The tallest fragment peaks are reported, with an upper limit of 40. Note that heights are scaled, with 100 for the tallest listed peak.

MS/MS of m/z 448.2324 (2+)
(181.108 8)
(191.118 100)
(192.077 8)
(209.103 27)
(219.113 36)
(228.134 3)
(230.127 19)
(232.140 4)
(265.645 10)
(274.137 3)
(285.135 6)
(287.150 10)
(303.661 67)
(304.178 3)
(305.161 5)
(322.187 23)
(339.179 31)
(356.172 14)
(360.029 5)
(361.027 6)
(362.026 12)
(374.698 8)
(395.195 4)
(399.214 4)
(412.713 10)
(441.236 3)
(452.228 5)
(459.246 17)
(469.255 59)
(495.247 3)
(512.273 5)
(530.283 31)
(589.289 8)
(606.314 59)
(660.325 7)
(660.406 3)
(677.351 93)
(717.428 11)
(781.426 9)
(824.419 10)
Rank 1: AFAHFRF - 99%
Mods: none; Theoretical neutral mass: 894.4501 Da; Mass error: +0.2 ppm; Explained intensity: 77%; Cleavages seen: 5 of 6; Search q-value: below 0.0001; Source protein: Small ribosomal subunit protein uS7 (rpsG, P59060); Position in protein: 150-156; Organism: Chlorobaculum tepidum; Neutral mass: 894.450 Da
Peak annotations: 181.108 internal AH-CO | 191.118 a2 | 209.103 internal AH | 219.113 b2 | 285.135 internal HF | 303.661 y4++ | 304.178 y2-H2O | 305.161 y2-NH3 | 322.187 y2 | 339.179 y5++ | 356.172 internal FAH | 412.713 y6++ | 441.236 internal HFR | 452.228 y3-NH3 | 469.255 y3 | 512.273 internal AHFR | 589.289 y4-NH3 | 606.314 y4 | 660.325 y5-NH3 | 677.351 y5 | 824.419 y6

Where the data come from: This one is from Chlorobaculum tepidum TLS. Sample conditions: material: whole cell lysate; time: 40 hours post incubation. The peptides result from digestion with trypsin. Fragmentation | HCD.